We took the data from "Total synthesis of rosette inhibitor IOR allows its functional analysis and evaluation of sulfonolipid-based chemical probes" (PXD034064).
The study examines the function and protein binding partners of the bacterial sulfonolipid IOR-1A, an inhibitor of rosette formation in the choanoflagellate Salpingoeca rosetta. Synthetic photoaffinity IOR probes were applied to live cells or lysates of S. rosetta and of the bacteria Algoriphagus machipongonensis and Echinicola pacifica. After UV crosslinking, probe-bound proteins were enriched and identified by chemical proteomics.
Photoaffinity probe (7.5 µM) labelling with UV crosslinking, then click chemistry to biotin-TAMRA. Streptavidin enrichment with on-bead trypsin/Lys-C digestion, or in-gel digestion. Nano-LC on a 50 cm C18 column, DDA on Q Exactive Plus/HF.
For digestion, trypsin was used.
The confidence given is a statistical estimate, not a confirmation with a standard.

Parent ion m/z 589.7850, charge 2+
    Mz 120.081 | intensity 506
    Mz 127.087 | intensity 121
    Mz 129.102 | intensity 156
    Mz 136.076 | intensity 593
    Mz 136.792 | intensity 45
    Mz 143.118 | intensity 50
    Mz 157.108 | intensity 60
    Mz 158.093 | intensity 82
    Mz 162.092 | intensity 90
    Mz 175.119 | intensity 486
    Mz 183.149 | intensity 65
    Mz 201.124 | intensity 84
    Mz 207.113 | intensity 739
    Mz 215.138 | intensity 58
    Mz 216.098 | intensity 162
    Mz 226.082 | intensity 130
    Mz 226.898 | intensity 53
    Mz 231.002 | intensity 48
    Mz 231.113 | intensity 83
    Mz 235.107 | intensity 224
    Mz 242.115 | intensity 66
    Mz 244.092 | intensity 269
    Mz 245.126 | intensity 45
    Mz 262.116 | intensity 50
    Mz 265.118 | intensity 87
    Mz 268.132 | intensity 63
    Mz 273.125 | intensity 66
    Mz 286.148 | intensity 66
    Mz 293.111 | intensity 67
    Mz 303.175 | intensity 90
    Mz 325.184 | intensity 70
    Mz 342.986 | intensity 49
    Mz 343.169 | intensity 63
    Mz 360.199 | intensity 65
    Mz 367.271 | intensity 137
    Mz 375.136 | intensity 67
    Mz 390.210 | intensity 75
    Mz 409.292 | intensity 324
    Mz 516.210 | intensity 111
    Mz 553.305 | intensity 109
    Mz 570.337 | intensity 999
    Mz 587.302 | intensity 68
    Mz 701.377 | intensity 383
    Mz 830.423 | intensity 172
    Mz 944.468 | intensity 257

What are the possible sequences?
SFNEMPINAR - very strong, 99%

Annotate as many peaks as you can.
Imm-F: 120.081
y1-H2O: 157.108
y1-NH3: 158.093
y1: 175.119
a2: 207.113
int(NE-CO): 216.098
int(NE-H2O): 226.082
b2: 235.107
int(NE): 244.092
int(PIN): 325.184
y3-NH3: 343.169
y3: 360.199
int(NEM): 375.136
y5-NH3: 553.305
y5: 570.337
y6: 701.377
y7: 830.423
y8: 944.468

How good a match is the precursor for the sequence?
Calculated m/z 589.7848 implies an error of +0.4 ppm.

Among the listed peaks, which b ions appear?
b2.

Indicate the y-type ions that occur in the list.
y1, y3, y5, y6, y7 and y8.